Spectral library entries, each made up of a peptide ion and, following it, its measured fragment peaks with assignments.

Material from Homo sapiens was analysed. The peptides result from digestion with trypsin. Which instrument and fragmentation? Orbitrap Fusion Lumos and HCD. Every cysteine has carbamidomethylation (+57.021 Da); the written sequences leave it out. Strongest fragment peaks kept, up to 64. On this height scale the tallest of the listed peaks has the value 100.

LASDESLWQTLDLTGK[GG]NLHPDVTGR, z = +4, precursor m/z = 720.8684
	157.133 (30) = a2
	159.091 (23) = immonium W
	171.113 (7)
	171.722 (7)
	173.128 (8)
	178.220 (100)
	185.128 (29) = b2
	193.115 (6)
	199.106 (7)
	201.201 (7)
	203.068 (7)
	227.140 (8)
	229.121 (10)
	234.145 (10)
	276.138 (8)
	311.921 (8)
	315.144 (9)
	332.110 (15) = internal-SDE
	334.178 (22)
	392.213 (30)
	401.130 (10)
	432.257 (9) = y4
	481.255 (15)
	505.308 (10)
	514.213 (9)
	532.236 (10)
	625.830 (11) = y10(2+)
	642.307 (12)
	644.336 (87) = y6
	652.365 (25)
	654.348 (32) = y11(2+)
	654.673 (11)
	704.868 (32) = y12(2+)
	716.702 (10)
	718.328 (16)
	723.045 (10)
	739.325 (16)
	756.354 (19)
	761.407 (32) = y13(2+)
	780.425 (22)
	781.399 (25) = y7
	810.391 (11)
	818.927 (52) = y14(2+)
	825.750 (10)
	838.394 (20)
	855.419 (49)
	875.468 (37) = y15(2+)
	909.471 (20)
	911.425 (10)
	925.991 (55) = y16(2+)
	961.511 (94)
	973.496 (10)
	981.506 (26) = y17-NH3(2+)
	990.018 (21) = y17(2+)
	1008.523 (16) = y9
	1023.521 (12)
	1063.513 (14)
	1080.528 (47)
	1083.058 (34) = y18(2+)
	1209.575 (46)
	1308.664 (23)
Posterior probability: 0.99

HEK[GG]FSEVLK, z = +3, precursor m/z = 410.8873
	115.050 (16)
	120.080 (44) = immonium F
	129.094 (7)
	129.102 (79) = y1-H2O
	130.086 (38) = y1-NH3
	141.102 (13)
	147.112 (65) = y1
	150.581 (9)
	175.119 (16)
	178.214 (97)
	185.055 (17)
	217.082 (27)
	226.616 (23)
	239.113 (20) = a2
	260.197 (57) = y2
	267.108 (41) = b2
	284.136 (11)
	286.153 (100)
	298.140 (13) = internal-SEV-H2O
	314.661 (23)
	316.149 (27) = internal-SEV
	317.158 (11)
	359.266 (16) = y3
	372.875 (23)
	387.273 (11)
	434.219 (19)
	452.231 (11)
	488.309 (18) = y4
	557.325 (14) = y5-H2O
	558.335 (11)
	575.342 (49) = y5
	637.750 (12)
	1026.979 (14)
Posterior probability: 0.99